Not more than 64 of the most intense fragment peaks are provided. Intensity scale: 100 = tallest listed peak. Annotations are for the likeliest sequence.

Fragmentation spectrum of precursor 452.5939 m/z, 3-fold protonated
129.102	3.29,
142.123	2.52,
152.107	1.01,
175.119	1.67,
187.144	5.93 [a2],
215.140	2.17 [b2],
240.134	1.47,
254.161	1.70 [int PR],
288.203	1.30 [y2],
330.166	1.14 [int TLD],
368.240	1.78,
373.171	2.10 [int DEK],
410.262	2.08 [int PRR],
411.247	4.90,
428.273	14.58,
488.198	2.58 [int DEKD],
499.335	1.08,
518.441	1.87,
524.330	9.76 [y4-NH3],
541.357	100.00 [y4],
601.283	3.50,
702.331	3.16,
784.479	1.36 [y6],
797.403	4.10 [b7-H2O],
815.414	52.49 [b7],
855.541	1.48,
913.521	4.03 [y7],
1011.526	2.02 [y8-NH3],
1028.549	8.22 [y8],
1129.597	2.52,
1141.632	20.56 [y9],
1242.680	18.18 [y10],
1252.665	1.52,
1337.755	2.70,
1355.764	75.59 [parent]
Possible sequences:
  LTLDEKDPRRL | 99%
Chemical formula: C58H102N18O19; Monoisotopic mass: 1354.7569 Da; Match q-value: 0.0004; Species: Homo sapiens; Observed mass: 1354.760 Da; Order taken from the database: K6-D7, P8-R9, R10-L11

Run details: The sample is from Homo sapiens. Recorded for this sample: run type: fraction series; strain: SK-N-MC expressing HLA-A*02:01; material: cells; health: Ewing sarcoma; treatment: untreated; extract: HLA class I peptides (bb7.2 immunoprecipitation); fraction: 6. Protease: none. MS/MS acquired on Orbitrap Fusion.